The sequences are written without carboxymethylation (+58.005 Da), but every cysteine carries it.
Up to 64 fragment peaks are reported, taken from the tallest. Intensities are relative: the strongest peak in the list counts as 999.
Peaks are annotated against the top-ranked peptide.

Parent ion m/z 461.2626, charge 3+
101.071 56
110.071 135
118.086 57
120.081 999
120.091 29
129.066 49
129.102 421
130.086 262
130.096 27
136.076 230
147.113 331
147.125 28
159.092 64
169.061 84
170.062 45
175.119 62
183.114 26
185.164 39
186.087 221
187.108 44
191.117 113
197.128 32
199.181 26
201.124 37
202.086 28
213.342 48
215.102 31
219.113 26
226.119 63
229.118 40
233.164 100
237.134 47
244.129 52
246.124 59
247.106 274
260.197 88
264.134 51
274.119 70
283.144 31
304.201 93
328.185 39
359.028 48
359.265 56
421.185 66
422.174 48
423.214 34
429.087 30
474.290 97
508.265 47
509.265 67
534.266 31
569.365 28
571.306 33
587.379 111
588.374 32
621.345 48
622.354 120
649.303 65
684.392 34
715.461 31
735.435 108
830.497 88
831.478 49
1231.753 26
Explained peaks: 101.071 a1, 120.081 immonium F, 129.102 y1-H2O, 130.086 y1-NH3, 136.076 immonium Y, 147.113 y1, 187.108 int DV-CO, 201.124 int LD-CO, 215.102 int DV, 229.118 int LD, 244.129 int DK, 260.197 y2, 264.134 a2, 274.119 b2-H2O, 328.185 int IDV, 359.265 y3, 421.185 b3-H2O, 422.174 b3-NH3, 474.290 y4, 534.266 b4-H2O, 569.365 y5-H2O, 587.379 y5, 649.303 b5-H2O, 715.461 y6, 830.497 y7
Matches:
1. QYFLDKIDVIK (99%)
Modifications: none
Share of listed intensity explained: 58%
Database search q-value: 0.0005
Neutral mass: 1380.766 Da
Peptide ends: one end was not made by the enzyme

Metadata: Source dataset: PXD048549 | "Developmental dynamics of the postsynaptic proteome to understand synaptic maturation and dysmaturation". Species listed for the study: Callithrix jacchus and Mus musculus. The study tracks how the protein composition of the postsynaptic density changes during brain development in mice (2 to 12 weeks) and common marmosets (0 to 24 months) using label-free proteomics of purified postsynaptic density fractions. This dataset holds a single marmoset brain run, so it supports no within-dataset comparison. Sample details: health: normal; time: adult; extract: postsynaptic density fraction. Digestion: trypsin. Setup: Q Exactive HF-X, HCD.